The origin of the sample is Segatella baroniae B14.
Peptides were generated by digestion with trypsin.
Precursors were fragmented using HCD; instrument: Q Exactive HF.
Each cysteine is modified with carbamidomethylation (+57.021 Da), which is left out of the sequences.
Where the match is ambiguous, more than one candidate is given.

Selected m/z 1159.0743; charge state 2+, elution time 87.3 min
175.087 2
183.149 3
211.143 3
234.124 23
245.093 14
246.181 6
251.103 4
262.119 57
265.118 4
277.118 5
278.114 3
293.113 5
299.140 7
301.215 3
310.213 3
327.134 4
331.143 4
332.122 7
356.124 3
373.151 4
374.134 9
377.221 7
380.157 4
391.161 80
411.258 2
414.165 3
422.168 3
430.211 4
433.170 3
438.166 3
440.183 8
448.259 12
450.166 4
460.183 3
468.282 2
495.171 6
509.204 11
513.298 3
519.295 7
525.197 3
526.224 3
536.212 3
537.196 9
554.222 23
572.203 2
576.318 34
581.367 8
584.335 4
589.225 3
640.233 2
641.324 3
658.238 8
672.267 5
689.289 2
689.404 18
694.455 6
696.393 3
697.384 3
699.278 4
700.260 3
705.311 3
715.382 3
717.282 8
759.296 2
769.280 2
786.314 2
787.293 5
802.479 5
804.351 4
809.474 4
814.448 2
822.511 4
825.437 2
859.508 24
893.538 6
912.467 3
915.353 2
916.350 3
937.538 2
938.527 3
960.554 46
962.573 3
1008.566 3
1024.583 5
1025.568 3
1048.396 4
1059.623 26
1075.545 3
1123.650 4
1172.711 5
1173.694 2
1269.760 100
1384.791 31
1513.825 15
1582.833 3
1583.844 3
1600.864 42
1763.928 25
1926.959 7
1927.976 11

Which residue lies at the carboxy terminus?
Lysine, written K.

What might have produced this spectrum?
{"NFEYYSEDPIVTGLIGAAMVK": 0.99}

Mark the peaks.
246.181 y2, 377.221 y3, 448.259 y4, 519.295 y5, 576.318 y6, 689.404 y7, 802.479 y8, 859.508 y9, 960.554 y10, 1059.623 y11, 1172.711 y12, 1269.760 y13, 1384.791 y14, 1513.825 y15, 1600.864 y16, 1763.928 y17, 262.119 b2, 391.161 b3, 554.222 b4, 717.282 b5, 1048.396 b8, 1583.844 y16-17, 245.093 b2-17, 373.151 b3-18, 374.134 b3-17, 536.212 b4-18, 537.196 b4-17, 699.278 b5-18, 700.260 b5-17, 786.314 b6-18, 787.293 b6-17, 915.353 b7-18, 234.124 a2, 689.289 a5, 183.149 internal PI-28, 211.143 internal PI, 251.103 internal YS, 265.118 internal EY-28, 277.118 internal FE, 293.113 internal EY, 299.140 internal YY-28, 310.213 internal PIV, 327.134 internal YY, 331.143 internal GAAM, 411.258 internal PIVT, 414.165 internal YYS, 422.168 internal FEY-18, 440.183 internal FEY, 468.282 internal PIVTG, 495.171 internal YSED, 581.367 internal PIVTGL, 916.350 b7-18 isotope

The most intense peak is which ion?
The peak at m/z 1269.760 belongs to y13, i.e. the last 13 residues (PIVTGLIGAAMVK), charge 1+.

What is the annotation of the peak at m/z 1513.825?
The m/z 1513.825 peak is y15, meaning the last 15 residues (EDPIVTGLIGAAMVK), charge 1+.